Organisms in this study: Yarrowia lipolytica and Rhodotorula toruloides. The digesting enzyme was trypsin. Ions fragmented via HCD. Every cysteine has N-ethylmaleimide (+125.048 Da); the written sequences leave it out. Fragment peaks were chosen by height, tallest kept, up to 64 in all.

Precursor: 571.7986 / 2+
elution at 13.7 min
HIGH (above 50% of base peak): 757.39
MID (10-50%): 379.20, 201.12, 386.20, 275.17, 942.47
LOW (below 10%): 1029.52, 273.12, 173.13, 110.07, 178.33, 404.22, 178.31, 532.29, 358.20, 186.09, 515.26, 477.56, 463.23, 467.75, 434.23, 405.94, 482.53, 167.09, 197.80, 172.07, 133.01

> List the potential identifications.
LSGQPQQGTAR (prob. 99%)

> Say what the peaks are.
404.22 y4, 532.29 y5, 757.39 y7, 379.20 y7++, 942.47 y9, 1029.52 y10, 515.26 y10++, 201.12 b2, 386.20 b4, 434.23 y8-H2O++, 463.23 y9-NH3++, 173.13 a2, 186.09 GQ internal, 273.12 SGQ internal

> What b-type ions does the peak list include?
b2 and b4.